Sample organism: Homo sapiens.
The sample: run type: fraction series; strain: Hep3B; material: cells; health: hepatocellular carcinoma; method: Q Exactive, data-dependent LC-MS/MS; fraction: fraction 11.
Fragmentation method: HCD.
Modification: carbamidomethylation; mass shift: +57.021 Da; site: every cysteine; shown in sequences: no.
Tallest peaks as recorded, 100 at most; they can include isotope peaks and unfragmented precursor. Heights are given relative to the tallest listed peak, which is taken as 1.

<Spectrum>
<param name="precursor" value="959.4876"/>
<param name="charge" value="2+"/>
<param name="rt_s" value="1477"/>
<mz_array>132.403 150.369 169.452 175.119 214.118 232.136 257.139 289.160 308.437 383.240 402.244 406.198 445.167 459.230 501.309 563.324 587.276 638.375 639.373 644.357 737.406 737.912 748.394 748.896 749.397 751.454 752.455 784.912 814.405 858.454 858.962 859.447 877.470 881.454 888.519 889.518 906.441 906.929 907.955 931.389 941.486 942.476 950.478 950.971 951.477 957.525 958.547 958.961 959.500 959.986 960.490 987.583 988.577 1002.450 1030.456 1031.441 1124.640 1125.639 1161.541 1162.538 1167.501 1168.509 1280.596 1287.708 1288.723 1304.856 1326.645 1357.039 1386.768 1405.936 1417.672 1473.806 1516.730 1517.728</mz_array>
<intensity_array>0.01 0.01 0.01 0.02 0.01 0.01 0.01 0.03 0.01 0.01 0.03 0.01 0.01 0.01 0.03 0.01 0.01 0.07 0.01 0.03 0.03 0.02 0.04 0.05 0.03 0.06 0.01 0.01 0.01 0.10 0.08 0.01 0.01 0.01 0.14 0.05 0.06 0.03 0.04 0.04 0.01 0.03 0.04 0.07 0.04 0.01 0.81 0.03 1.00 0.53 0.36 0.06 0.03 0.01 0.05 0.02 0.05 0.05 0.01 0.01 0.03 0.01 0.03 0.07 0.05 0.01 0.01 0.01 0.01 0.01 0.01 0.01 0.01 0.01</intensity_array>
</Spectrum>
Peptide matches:
- SDGGQSVYHVHLHVLGGR: 0.99
Precursor error: +0.1 ppm
Explained intensity: 28%
Species: Homo sapiens
Precursor neutral mass: 1916.961 Da
Order taken from the database: S1-D2, G3-Q5
Fragment matches:
- 175.119: y1
- 232.136: y2
- 289.160: y3
- 402.244: y4
- 445.167: b5
- 501.309: y5
- 638.375: y6
- 639.373: y6 13C
- 644.357: y11^2
- 737.406: y13^2
- 737.912: y13^2 13C
- 751.454: y7
- 752.455: y7 13C
- 858.454: y16^2
- 858.962: y16^2 13C
- 888.519: y8
- 889.518: y8 13C
- 931.389: b9
- 950.478: p-H2O^2
- 950.971: p-NH3^2
- 951.477: p-NH3^2 13C
- 987.583: y9
- 1030.456: b10
- 1124.640: y10
- 1125.639: y10 13C
- 1167.501: b11
- 1168.509: b11 13C
- 1280.596: b12
- 1287.708: y11
- 1386.768: y12
- 1417.672: b13
- 1473.806: y13
- 1516.730: b14
- 1517.728: b14 13C